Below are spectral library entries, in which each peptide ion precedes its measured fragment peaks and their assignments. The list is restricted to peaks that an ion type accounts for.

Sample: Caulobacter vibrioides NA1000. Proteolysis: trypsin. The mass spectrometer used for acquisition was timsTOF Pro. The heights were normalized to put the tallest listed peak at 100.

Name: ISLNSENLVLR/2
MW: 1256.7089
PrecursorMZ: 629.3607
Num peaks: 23
271.18 8 y2-NH3
288.21 13 y2
296.19 6 b3-H2O
315.16 9 internal-SLN
370.24 7 y3-NH3
387.27 7 y3
464.26 6 y8-NH3 2+
483.33 10 y4-NH3
500.36 9 y4
529.30 25 y9 2+
614.40 40 y5
644.33 6 b6
741.34 6 b7-NH3
743.44 27 y6
830.47 83 y7
926.52 7 y8-H2O
927.50 25 y8-NH3
944.52 100 y8
1039.59 18 y9-H2O
1057.60 47 y9
1126.61 20 y10-H2O
1127.61 27 y10-NH3
1144.63 28 y10
Estimated confidence: very strong

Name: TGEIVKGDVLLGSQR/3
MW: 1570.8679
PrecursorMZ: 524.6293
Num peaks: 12
273.12 10 internal-GSQ
300.15 9 internal-GEI
343.20 8 b7 2+
401.20 10 b4
447.23 100 y4
482.26 10 b5-H2O
560.31 92 y5
642.89 11 y12 2+
735.91 16 y14 2+
800.42 41 b8
899.50 9 b9
994.56 9 b10-H2O
Estimated confidence: very strong